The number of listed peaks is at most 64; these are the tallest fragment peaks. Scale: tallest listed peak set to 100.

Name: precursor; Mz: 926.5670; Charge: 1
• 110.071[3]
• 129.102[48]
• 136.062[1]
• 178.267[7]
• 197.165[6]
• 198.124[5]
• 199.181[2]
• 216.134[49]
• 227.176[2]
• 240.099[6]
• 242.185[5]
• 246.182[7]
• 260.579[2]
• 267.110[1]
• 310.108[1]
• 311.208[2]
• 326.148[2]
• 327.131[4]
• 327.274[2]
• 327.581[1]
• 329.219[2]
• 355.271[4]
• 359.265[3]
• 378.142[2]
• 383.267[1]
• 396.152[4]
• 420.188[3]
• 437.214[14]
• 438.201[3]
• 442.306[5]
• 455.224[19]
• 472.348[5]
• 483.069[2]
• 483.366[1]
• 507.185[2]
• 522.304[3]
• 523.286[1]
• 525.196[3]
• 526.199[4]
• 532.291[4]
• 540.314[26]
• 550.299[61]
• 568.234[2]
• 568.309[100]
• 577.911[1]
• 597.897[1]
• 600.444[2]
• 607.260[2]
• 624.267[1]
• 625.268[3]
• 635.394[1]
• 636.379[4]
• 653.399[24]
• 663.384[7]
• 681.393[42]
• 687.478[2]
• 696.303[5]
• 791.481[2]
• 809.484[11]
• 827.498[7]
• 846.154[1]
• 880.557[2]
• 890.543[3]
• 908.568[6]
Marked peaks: 246.18 -> y2, 359.27 -> y3, 472.35 -> y4, 600.44 -> y5, 687.48 -> y6, 240.10 -> b2, 327.13 -> b3, 455.22 -> b4, 568.31 -> b5, 681.39 -> b6, 809.48 -> b7, 437.21 -> b4-H2O, 438.20 -> b4-NH3, 550.30 -> b5-H2O, 663.38 -> b6-H2O, 791.48 -> b7-H2O, 540.31 -> a5, 653.40 -> a6, 908.57 -> precursor-H2O, 198.12 -> int SK-H2O, 199.18 -> int IL-CO, 216.13 -> int SK, 227.18 -> int IL, 242.19 -> int KI, 311.21 -> int SKI-H2O, 329.22 -> int SKI, 355.27 -> int KIL, 442.31 -> int SKIL, 483.37 -> int KILK
Best match: [-17.0265]-QQSKILKV (0.99)
Monoisotopic mass: 925.5597 Da; Precursor error: +0.1 ppm; Bonds covered: 6 of 7; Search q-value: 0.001; Precursor neutral mass: 925.560 Da; Stretches of unproven order: Q1-Q2

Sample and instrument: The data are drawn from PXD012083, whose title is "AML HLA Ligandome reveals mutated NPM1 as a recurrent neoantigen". Species: Homo sapiens. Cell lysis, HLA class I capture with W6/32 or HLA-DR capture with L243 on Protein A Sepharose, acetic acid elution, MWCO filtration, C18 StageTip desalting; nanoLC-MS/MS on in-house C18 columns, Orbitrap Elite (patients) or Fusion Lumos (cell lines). Measurement was carried out with no protease digestion. MS2 fragmentation method: HCD.